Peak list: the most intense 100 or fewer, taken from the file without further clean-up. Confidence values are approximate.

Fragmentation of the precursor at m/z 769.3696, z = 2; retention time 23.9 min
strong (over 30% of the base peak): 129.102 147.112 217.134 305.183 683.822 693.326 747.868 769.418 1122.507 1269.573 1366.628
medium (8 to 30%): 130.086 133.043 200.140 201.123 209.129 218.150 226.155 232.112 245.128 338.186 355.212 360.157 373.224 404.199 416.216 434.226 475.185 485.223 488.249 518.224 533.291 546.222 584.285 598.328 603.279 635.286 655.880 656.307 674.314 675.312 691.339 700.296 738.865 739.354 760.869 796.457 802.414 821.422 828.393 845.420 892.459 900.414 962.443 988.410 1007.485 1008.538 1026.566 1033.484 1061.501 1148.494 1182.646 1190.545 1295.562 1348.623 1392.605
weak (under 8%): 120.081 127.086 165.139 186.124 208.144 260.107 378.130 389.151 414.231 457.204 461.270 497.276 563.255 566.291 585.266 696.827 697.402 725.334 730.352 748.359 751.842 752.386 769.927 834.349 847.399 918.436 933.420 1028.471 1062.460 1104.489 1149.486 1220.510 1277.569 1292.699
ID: unidentified
Precursor neutral mass: 1536.725 Da

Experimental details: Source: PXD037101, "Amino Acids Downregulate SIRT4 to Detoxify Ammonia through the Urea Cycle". In terms of species, the sample is from Mus musculus. Experimental condition: material: liver; extract: carbamyl-lysine peptide immunoenrichment. Digestion protease: trypsin. Acquisition details: instrument Orbitrap Fusion Lumos, fragmentation HCD.